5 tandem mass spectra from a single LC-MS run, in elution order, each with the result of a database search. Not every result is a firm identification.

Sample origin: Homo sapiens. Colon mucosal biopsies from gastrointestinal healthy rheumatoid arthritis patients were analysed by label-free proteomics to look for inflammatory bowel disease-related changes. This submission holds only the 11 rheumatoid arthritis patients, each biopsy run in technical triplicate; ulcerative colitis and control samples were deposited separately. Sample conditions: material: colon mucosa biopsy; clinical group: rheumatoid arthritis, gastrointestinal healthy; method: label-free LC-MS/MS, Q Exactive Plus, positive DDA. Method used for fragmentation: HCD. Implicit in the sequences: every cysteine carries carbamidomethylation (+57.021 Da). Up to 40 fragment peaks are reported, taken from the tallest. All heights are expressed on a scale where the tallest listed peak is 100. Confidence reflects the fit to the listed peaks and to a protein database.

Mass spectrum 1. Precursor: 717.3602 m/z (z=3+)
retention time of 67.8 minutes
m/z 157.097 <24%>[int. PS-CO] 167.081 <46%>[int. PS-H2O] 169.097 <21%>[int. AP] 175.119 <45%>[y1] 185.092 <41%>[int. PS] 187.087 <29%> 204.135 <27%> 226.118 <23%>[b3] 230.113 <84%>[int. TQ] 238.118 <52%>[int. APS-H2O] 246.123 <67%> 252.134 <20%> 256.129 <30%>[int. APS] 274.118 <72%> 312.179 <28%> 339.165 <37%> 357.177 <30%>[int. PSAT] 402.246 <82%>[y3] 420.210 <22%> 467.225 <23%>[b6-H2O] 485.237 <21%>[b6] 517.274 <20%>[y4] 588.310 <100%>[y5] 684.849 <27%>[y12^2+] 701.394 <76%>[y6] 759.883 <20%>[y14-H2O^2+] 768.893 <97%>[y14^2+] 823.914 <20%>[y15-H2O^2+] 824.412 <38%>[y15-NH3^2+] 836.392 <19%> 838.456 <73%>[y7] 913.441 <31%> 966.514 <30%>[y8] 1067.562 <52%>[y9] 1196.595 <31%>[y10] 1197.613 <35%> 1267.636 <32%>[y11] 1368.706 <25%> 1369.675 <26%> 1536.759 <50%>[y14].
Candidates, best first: {"GAPSATQPATAETQHIADQVR isolated at M+1": "fairly high"}
Protein's organism: Homo sapiens
Observed mass: 2149.059 Da (M+1 peak)

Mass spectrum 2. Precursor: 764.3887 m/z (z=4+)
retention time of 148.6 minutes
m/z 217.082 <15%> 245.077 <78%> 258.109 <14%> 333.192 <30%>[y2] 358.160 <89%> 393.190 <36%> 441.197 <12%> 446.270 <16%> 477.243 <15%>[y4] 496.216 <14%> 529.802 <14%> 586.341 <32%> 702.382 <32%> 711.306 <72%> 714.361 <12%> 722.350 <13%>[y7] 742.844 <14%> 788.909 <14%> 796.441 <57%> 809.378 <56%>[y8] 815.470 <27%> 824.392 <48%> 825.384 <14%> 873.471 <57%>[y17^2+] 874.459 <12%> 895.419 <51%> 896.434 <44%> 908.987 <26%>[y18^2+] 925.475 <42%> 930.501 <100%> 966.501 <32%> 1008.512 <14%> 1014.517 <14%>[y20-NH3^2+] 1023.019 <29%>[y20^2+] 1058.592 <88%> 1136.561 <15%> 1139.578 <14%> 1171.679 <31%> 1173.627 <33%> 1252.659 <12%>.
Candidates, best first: {"QHSGVDICINNAGLARPDTLLSGSTSGWK": "fairly high"}
Protein's organism: Homo sapiens
Observed mass: 3053.526 Da
Probably mixed in: DELLKDLQQSIAR, 2+, precursor 764.92. Ions: 245.077: b2; 358.160: b3; 446.270: y4; 815.470: y7; 930.501: y8; 1058.592: y9; 1171.679: y10

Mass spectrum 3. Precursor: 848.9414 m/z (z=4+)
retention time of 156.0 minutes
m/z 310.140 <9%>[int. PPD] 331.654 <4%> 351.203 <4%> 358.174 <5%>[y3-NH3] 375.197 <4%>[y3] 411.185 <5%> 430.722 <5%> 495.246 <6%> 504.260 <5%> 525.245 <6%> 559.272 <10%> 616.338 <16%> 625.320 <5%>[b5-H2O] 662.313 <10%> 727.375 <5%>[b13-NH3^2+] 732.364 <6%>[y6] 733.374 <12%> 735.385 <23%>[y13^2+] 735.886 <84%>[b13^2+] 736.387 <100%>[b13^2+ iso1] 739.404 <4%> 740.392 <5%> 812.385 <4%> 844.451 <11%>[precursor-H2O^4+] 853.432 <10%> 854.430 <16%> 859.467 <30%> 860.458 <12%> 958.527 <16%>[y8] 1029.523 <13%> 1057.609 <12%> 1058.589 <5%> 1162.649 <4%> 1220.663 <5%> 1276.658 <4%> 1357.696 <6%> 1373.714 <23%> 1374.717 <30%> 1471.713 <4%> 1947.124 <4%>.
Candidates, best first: {"RVVQCSDLGLDKVPKDLPPDTTLLDLQ[+0.9840]NNK": "very low", "RVVQ[+0.9840]CSDLGLDKVPKDLPPDTTLLDLQNNK": "very low", "RVVQCSDLGLDKVPKDLPPDTTLLDLQNNK isolated at M+1": "very low"}
Observed mass: 3391.736 Da

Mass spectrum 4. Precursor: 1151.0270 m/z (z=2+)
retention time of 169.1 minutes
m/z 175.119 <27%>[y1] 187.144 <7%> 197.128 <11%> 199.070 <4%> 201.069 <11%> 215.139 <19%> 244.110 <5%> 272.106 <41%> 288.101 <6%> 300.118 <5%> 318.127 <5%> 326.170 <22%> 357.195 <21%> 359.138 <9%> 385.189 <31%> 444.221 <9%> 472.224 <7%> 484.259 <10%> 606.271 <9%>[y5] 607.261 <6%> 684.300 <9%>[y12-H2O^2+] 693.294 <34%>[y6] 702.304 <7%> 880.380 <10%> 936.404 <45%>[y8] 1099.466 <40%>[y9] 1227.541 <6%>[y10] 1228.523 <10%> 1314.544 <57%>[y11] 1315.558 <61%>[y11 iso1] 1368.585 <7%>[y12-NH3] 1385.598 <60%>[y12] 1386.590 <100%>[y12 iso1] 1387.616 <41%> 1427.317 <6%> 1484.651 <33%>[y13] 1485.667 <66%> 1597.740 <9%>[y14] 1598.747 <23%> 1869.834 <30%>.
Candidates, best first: {"[+42.0106]-TESLCALVASQYGWSGNMER": "fairly high"}
Protein's organism: Homo sapiens
Observed mass: 2300.039 Da

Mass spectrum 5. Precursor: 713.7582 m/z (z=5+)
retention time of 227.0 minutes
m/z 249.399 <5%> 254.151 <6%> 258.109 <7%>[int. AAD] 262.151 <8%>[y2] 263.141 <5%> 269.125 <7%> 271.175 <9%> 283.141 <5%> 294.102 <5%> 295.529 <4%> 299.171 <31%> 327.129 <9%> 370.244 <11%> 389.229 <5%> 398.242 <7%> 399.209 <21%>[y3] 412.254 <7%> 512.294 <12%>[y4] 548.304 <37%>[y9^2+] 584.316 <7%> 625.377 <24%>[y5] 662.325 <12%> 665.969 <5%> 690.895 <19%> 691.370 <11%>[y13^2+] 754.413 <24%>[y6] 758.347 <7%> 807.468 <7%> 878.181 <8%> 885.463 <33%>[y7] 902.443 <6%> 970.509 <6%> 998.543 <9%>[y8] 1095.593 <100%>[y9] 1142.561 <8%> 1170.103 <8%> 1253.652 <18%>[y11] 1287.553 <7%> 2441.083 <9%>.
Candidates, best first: {"[+42.0106]-AAGVLCELAQDKEAADAIDAEGASAPLMELLHSR": "medium", "AAGVLCELAQDK[+42.0106]EAADAIDAEGASAPLMELLHSR": "very low"}
The peaks do not settle the modification site.
Protein's organism: Homo sapiens
Observed mass: 3563.755 Da